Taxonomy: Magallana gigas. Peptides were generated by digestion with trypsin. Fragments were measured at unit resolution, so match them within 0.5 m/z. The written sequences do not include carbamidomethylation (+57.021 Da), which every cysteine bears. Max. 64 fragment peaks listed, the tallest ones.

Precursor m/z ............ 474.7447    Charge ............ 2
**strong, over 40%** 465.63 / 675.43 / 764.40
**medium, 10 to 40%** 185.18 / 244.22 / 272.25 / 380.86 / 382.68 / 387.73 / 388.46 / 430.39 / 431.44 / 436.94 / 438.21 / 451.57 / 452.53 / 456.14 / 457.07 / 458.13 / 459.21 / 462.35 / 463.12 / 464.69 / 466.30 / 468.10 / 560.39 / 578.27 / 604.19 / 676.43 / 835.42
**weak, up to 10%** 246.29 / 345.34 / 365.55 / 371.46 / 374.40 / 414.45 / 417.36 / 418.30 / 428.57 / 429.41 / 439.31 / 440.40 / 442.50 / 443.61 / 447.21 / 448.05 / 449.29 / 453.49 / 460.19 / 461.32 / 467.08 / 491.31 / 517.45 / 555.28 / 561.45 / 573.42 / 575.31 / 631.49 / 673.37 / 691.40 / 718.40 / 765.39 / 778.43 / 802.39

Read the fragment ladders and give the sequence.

With m/z 474.7447 and charge 2+, the precursor has a neutral mass of 947.475 Da.

Take water plus a proton (19.018) as the start and read the y series from the C-terminus:
y? 517.45: +498.43 = residues left unassigned
y? 604.19: +86.74 = S
y? 764.40: +160.21 = C(+57.02)
y? 835.42: +71.02 = A
From the end of the y ladder to the whole peptide (MH+): 113.06 = L/I

b series, read from the N-terminus, beginning at a proton (1.007):
b2 185.18: +184.17 = a gap (could be A + L/I, or P + S, in either order)
b3 345.34: +160.16 = C(+57.02)
b5 560.39: +215.05 = a gap (could be K/Q + S, or N + T, in either order)
b6 673.37: +112.98 = L/I
b7 802.39: +129.02 = E
Final b -> MH+ less water: 128.08 = K/Q

From b 560.39, y 517.45 and the neutral mass: 128.35 = K/Q

Match = IACSQLEK, mass (calc.) = 947.475 Da. The ladders do not distinguish L from I or K from Q.

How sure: 99%
Marked peaks: 517.45 (y(4)), 604.19 (y(5)), 764.40 (y(6)), 382.68 (y(6)++), 835.42 (y(7)), 418.30 (y(7)++), 185.18 (b(2)), 345.34 (b(3)), 560.39 (b(5)), 673.37 (b(6)), 802.39 (b(7)), 465.63 (precursor-H2O++), 765.39 (y(6) iso1)